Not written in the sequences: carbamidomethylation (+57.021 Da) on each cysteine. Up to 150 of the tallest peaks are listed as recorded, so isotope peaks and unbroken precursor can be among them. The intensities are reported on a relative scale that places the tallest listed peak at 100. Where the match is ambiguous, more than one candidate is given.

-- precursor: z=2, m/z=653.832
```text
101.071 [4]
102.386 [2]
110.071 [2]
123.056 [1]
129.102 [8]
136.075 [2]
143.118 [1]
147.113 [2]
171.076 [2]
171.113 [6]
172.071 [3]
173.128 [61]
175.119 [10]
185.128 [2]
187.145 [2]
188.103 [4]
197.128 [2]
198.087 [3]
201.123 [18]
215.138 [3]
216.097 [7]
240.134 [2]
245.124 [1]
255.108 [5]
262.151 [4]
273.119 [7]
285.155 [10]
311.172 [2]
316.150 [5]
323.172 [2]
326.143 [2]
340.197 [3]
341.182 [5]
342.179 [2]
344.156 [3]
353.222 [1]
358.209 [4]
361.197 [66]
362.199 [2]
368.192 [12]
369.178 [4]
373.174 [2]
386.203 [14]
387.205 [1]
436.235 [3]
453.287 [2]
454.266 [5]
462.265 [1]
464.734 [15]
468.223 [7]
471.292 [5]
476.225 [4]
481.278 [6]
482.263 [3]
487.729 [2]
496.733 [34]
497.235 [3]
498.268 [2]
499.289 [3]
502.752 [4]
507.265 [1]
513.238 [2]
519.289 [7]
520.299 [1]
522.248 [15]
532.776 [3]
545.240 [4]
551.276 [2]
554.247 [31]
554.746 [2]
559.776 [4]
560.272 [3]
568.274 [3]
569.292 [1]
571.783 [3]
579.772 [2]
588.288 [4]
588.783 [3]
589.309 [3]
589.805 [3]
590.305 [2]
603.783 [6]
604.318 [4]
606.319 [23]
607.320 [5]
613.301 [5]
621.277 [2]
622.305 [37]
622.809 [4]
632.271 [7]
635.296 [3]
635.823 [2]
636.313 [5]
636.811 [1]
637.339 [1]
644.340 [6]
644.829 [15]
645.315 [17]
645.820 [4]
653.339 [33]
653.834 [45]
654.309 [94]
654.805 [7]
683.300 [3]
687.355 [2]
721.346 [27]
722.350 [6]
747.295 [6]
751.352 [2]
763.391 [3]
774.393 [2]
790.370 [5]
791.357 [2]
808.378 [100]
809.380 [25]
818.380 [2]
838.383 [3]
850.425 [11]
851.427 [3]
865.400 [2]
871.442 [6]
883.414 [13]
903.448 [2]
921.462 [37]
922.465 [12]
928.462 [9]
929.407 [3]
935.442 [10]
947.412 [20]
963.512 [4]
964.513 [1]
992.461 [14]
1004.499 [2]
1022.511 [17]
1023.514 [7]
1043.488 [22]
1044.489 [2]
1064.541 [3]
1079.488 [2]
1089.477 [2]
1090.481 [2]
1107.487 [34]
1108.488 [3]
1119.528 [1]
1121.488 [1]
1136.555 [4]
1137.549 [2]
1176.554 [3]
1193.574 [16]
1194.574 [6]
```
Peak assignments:
ion	m/z
y1+	175.119
y2+	262.151
y4+	462.265
y5+	519.289
y6+	606.319
y7+	721.346
y8+	808.378
y9+	921.462
y10+	1022.511
y11+	1136.555
y12+	1193.574
b2+	171.113
b3+	285.155
b4+	386.203
b5+	499.289
y2-NH3+	245.124
y8-H2O+	790.370
y8-NH3+	791.357
y9-H2O+	903.448
y10-H2O+	1004.499
y10-H2O++	502.752
y11-NH3+	1119.528
y11-H2O++	559.776
y12-NH3+	1176.554
y12-H2O++	588.288
b4-H2O+	368.192
b4-NH3+	369.178
b5-H2O+	481.278
b5-NH3+	482.263
b6-NH3+	569.292
a2+	143.118
a4+	358.209
a5+	471.292
precursor-H2O++	644.829
precursor-NH3++	645.315
precursor++	653.834
int GNT-H2O	255.108
int GNT	273.119
int LSD	316.150
b4+ isotope	387.205
y6+ isotope	607.320
precursor-NH3++ isotope	645.820
y7+ isotope	722.350
y8+ isotope	809.380
y9+ isotope	922.465
y10+ isotope	1023.514
y11+ isotope	1137.549
y12+ isotope	1194.574
Best candidate: IGNTLSDSGTVSR (firm, 99%)
Calculated monoisotopic mass: 1305.6525 Da; Backbone bonds with an ion: 11 of 12; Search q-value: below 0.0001; Order not shown by the fragments: T10-V11

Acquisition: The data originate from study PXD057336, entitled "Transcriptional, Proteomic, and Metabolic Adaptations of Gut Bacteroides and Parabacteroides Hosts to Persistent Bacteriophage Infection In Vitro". Protease for the digest: trypsin. Measured on Orbitrap Exploris 480 (HCD).